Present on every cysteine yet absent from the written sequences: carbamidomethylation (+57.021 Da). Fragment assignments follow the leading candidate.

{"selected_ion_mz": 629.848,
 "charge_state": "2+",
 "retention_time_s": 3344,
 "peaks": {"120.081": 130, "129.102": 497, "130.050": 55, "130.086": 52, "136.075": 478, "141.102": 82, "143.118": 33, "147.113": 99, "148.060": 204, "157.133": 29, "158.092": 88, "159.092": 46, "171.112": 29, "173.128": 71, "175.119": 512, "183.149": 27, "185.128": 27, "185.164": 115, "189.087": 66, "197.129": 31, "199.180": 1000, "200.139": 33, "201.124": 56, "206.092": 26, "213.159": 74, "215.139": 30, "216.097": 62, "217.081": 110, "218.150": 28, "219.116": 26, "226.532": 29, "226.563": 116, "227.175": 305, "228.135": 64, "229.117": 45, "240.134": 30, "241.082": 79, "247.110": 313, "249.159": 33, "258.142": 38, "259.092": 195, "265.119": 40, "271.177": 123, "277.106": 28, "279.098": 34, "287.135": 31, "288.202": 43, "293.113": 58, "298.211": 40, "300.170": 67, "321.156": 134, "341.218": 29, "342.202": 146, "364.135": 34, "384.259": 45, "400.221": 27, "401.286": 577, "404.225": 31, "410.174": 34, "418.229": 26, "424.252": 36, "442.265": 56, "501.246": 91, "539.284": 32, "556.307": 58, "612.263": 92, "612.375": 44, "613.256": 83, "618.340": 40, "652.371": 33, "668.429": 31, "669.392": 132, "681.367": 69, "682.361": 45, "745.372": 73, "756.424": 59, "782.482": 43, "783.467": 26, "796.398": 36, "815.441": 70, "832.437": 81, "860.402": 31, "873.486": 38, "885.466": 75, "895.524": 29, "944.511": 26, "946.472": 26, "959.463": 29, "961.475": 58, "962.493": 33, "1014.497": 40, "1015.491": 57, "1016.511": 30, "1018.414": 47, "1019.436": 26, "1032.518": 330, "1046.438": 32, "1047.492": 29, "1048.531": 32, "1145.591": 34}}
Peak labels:
y1-H2O: 129.102
y1-NH3: 130.086
y1: 147.113
a2: 199.180
b2: 227.175
b3: 298.211
b7: 756.424
b8: 885.466
y8: 961.475
y9-H2O: 1014.497
y9-NH3: 1015.491
y9: 1032.518
y10: 1145.591
Top hit: ILALSEEEINK - secure
Modifications: none
Share of listed intensity explained: 29%
Bonds covered: 6 of 10
Neutral mass: 1257.681 Da
Stretches of unproven order: L4-E7, I9-N10

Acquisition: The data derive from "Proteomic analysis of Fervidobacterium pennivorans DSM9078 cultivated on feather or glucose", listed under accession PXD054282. Organism of origin: Fervidobacterium pennivorans DSM 9078. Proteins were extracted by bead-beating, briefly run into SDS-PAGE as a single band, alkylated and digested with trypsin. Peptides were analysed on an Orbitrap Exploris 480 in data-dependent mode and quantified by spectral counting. Recorded for this sample: strain: DSM 9078; genome: CP003260. Proteolysis was carried out with trypsin. Tandem mass spectra were obtained on Orbitrap Exploris 480.